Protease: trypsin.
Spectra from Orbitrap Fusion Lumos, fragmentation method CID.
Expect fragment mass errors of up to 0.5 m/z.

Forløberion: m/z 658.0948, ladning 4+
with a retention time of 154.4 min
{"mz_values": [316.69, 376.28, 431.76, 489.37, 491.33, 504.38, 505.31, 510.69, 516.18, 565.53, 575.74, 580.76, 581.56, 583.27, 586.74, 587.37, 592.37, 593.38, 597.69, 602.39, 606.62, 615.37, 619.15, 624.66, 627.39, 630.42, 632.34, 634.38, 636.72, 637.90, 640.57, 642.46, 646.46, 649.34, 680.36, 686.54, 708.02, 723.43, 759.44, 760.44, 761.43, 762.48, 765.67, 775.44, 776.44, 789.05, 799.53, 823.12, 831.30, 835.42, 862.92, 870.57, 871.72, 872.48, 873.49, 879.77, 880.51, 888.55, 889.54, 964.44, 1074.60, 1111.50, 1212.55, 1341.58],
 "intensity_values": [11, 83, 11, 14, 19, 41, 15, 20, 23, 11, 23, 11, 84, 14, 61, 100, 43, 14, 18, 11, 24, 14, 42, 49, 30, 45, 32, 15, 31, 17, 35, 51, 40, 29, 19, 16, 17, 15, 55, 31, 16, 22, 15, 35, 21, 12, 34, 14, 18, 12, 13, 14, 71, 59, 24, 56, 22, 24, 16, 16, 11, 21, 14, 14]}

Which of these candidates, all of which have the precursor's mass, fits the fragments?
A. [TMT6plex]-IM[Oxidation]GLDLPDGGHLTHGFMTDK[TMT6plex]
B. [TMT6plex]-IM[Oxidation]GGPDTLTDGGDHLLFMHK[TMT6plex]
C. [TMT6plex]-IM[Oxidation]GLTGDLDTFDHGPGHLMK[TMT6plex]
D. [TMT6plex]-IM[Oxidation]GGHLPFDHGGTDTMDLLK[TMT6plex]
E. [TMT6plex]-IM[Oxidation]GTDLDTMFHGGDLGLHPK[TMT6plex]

A: [TMT6plex]-IM[Oxidation]GLDLPDGGHLTHGFMTDK[TMT6plex]. Count of matched b and y ions: 19 for A, 2 for B, 4 for C, 9 for D and 4 for E.

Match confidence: confident, 98%
Peak assignments:
376.28 y1 +K[TMT6plex]
491.33 y2 +D
592.37 y3 +T
723.43 y4 +M
870.57 y5 +F
583.27 y8++ +THG
765.67 y12++
823.12 y13++ +D
871.72 y14++ +P
581.56 y14+++
619.15 y15+++ +L
775.44 b5
888.55 b6 +L
880.51 b15++
587.37 b15+++
636.72 b16+++ +F
680.36 b17+++ +M
642.46 b4-H2O
593.38 y3 isotope
776.44 b5 isotope
889.54 b6 isotope